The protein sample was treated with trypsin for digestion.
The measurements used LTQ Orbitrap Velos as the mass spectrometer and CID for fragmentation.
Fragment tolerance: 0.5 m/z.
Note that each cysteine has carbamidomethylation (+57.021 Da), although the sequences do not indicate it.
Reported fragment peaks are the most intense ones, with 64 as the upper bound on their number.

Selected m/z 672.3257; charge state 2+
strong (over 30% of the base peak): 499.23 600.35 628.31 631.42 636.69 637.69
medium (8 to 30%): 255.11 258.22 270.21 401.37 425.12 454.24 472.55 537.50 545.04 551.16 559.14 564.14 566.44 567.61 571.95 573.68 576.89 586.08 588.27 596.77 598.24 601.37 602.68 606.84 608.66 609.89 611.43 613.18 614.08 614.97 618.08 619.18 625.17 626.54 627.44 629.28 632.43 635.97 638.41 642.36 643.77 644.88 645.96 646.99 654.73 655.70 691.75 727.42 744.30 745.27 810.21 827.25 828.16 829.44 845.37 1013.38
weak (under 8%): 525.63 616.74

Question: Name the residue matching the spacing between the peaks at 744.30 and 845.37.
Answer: Observed 101.07, residue mass 101.05, matched to threonine (T).

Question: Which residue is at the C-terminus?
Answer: R, arginine.

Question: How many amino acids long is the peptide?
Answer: The peptide has 12 residues.

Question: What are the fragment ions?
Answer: 499.23 is y4, 600.35 is y5 +T, 614.97 is y11 2+, 631.42 is b6, 744.30 is b7 +I, 845.37 is b8 +T, 613.18 is b6-H2O, 601.37 is y5 isotope, 632.43 is b6 isotope, 745.27 is b7 isotope

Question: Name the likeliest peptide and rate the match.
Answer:
* DSQGQDITPVQR	99%

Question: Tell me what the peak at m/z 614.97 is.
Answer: That peak, m/z 614.97, is y11 2+: the last 11 residues (SQGQDITPVQR), charge 2+.

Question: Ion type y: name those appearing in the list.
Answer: y4, y5 and y11.

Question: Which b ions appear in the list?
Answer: b6, b7 and b8.